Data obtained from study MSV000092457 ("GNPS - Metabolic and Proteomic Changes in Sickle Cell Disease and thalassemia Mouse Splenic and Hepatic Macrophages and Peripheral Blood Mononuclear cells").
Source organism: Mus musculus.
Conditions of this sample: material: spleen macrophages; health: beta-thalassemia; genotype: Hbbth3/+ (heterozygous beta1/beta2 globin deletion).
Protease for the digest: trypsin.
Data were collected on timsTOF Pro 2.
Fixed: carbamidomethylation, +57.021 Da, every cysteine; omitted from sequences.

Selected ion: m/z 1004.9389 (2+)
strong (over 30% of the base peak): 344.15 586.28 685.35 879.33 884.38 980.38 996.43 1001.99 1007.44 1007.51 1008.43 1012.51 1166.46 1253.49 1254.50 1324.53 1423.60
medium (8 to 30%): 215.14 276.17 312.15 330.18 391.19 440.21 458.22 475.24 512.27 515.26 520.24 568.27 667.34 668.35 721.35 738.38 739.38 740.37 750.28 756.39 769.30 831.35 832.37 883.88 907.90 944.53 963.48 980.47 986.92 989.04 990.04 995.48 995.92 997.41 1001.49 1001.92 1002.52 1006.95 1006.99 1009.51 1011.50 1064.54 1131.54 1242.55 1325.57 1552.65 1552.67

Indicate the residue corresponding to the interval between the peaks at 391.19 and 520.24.
The spacing of 129.05 matches glutamate (E), whose residue mass is 129.04.

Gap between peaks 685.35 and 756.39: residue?
The gap comes to 71.04. The residue that fits is alanine (A), residue mass 71.04.

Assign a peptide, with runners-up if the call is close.
EISQQVASWTEDDEDTR - very high

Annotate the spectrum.
276.17: y2; 391.19: y3; 520.24: y4; 750.28: y6; 879.33: y7; 980.38: y8; 1166.46: y9; 1253.49: y10; 1324.53: y11; 1423.60: y12; 883.88: y15 2+; 458.22: b4; 586.28: b5; 685.35: b6; 756.39: b7; 831.35: y14-H2O 2+; 312.15: b3-H2O; 440.21: b4-H2O; 568.27: b5-H2O; 667.34: b6-H2O; 738.38: b7-H2O; 1011.50: b9-H2O; 1242.55: b11-NH3; 215.14: a2; 995.92: prec-H2O 2+; 996.43: prec-NH3 2+; 1012.51: b9-H2O 13C

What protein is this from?
Peroxisomal N(1)-acetyl-spermine/spermidine oxidase (Paox, Q8C0L6), residues 154 to 170.

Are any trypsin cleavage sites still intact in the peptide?
It has none.